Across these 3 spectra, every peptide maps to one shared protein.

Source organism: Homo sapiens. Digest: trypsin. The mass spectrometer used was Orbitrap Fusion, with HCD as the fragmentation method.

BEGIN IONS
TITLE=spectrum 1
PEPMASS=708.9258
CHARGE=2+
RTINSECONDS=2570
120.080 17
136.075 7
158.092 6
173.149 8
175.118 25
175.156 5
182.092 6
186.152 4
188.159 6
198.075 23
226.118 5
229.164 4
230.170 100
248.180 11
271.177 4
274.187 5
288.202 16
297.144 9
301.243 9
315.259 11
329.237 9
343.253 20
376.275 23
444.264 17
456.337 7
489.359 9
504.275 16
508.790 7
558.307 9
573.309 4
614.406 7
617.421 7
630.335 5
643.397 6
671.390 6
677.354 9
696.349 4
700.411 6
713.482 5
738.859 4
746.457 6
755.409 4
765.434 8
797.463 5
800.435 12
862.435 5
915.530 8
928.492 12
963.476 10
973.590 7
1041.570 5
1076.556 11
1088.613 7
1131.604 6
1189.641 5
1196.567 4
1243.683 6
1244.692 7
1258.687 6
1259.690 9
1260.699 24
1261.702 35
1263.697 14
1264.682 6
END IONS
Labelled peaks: cleaved tag at 230.170, a1 at 301.243, b1 at 329.237, y1 at 376.275, b2 at 444.264, b3 at 558.307, y3 at 617.421, a4 at 643.397, b4 at 671.390, precursor-NH3^2 at 700.411, y4 at 746.457, b5 at 800.435, y6 at 973.590, b7 at 1041.570, y7 at 1088.613
Top candidate: (+229.16)-VDNIEIQK(+229.16)
Estimated confidence: fairly confident, 85%
Lower-ranked matches: (+229.16)-VDNIEQIK(+229.16) - doubtful, 15%
Two adjacent residues could be the other way round.

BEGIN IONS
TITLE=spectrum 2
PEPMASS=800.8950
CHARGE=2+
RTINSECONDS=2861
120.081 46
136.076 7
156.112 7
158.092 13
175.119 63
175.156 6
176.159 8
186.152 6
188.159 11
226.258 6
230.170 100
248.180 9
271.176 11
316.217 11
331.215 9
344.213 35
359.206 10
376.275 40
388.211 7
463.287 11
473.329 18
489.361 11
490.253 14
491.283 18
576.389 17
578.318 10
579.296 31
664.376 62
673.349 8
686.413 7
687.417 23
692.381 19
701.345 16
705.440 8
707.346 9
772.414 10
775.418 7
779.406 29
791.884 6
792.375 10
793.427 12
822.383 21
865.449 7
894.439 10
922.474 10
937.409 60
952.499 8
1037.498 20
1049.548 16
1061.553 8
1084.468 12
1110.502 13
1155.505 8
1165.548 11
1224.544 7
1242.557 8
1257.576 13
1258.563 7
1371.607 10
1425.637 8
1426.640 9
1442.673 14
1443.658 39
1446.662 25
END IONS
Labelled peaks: imm(F) at 120.081, y1-NH3 at 158.092, y1 at 175.119, cleaved tag at 230.170, y2-NH3 at 271.176, a1 at 316.217, b1 at 344.213, a2 at 463.287, b2 at 491.283, b3 at 578.318, y6 at 664.376, b4 at 707.346, y7 at 779.406, precursor-H2O^2 at 791.884, precursor-NH3^2 at 792.375, b5 at 822.383, y8 at 894.439, b6 at 937.409, b7 at 1084.468, y10 at 1110.502, b8 at 1155.505, b9-H2O at 1224.544, b9 at 1242.557, y11 at 1257.576
Top candidate: (+229.16)-NFSEDDFASALR
Estimated confidence: confident, 99%

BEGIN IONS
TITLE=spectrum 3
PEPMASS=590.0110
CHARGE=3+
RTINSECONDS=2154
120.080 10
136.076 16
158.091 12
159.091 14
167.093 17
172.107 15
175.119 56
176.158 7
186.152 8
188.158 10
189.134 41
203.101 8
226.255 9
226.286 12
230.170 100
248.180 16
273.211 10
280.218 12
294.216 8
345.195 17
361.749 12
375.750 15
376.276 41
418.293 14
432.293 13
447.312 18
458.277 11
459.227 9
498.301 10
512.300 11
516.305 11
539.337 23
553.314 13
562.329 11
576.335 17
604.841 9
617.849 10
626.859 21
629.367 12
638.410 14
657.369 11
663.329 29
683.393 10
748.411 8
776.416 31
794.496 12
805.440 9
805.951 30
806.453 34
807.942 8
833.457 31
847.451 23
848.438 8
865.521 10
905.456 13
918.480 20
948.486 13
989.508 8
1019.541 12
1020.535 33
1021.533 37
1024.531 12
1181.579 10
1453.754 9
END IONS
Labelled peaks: imm(Y) at 136.076, y1-NH3 at 158.091, y1 at 175.119, cleaved tag at 230.170, b1^2 at 294.216, b2^2 at 375.750, b3^2 at 432.293, y4-H2O at 498.301, b4^2 at 512.300, y4 at 516.305, b5^2 at 576.335, b6-H2O^2 at 617.849, b6^2 at 626.859, b7^2 at 683.393, y7 at 905.456, y9 at 1181.579
Top candidate: (+229.16)-K(+229.16)YLC(+57.02)QTLVER
Estimated confidence: confident, 99%

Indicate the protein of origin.
Tetratricopeptide repeat protein 14 (TTC14, Q96N46).

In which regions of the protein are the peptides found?
VDNIEIQK (59-66), NFSEDDFASALR (288-299), KYLCQTLVER (379-388).

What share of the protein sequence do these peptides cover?
The sequence coverage is 30 of 770 residues, equal to 4%.